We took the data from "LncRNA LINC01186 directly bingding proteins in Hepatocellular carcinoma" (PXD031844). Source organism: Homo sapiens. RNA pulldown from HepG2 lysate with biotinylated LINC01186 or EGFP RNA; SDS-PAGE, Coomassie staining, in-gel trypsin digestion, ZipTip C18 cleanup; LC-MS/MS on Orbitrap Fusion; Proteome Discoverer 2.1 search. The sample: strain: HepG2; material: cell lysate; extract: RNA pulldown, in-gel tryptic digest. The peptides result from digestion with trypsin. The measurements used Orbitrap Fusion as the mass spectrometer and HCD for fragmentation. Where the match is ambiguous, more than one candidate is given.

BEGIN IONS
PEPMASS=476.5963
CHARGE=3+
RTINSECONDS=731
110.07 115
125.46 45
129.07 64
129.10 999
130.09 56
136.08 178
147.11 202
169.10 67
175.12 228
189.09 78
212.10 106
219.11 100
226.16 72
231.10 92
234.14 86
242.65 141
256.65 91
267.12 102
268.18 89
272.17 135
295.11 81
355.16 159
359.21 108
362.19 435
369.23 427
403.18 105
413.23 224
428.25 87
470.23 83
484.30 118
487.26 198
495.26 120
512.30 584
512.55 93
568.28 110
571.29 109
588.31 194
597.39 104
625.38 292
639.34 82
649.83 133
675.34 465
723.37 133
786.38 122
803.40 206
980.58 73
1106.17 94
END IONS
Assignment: QRQVLQSTQSPR (firm, 99%)
Calculated mass: 1426.7641 Da; Error: +2.1 ppm; Intensity explained: 42%; Cleavages seen: 9 of 11; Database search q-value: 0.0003; From protein: PALM2-AKAP2 fusion protein (PALM2AKAP2, Q9Y2D5); Location: 970-981; Taxon: Homo sapiens; Precursor neutral mass: 1426.767 Da; Stretches of unproven order: Q1-Q3
Assignments: 175.12 [y1] | 256.65 [b4 2+] | 272.17 [y2] | 359.21 [y3] | 413.23 [b3] | 428.25 [VLQS internal] | 484.30 [a4] | 487.26 [y4] | 495.26 [b4-NH3] | 512.30 [b4] | 571.29 [y5-NH3] | 588.31 [y5] | 597.39 [a5] | 625.38 [b5] | 675.34 [y6] | 786.38 [y7-NH3] | 803.40 [y7]